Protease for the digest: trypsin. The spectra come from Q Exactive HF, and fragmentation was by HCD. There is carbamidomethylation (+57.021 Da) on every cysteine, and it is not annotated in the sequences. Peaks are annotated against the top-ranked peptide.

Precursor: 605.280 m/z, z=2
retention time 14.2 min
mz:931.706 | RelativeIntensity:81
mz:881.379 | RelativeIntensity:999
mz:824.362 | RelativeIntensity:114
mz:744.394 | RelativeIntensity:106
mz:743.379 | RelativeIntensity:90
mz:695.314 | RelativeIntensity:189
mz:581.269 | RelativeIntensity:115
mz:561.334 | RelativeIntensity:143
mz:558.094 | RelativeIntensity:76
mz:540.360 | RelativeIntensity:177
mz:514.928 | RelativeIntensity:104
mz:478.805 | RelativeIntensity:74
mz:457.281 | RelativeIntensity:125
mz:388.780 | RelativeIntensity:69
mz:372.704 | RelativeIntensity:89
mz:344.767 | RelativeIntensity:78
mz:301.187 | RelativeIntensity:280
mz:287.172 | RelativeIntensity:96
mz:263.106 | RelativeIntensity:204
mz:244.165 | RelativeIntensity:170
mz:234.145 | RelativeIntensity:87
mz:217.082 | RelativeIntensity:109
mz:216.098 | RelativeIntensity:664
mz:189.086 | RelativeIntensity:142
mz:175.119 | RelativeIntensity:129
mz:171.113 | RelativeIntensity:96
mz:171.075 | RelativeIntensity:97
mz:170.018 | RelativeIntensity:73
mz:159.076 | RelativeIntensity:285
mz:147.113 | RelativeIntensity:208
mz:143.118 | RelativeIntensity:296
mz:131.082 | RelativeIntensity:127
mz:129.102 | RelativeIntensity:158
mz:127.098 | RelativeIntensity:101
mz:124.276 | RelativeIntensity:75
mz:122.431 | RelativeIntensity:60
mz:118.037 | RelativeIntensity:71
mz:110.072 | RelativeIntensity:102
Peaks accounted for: a2 at 131.082; int GI-CO at 143.118; b2 at 159.076; int GI at 171.113; y1 at 175.119; b3 at 216.098; y5 at 581.269; y6 at 695.314; y7 at 824.362; y8 at 881.379
Possible peptides:
* TGGIGENSSMTR (very strong)
Elemental formula: C46H80N16O20S
Theoretical neutral mass: 1208.5456 Da
Matched intensity: 48%
Cleavages seen: 7 of 11
Precursor neutral mass: 1208.545 Da
Termini: one end was not made by the enzyme
Residues the ladder does not order: T1-G2, S8-T11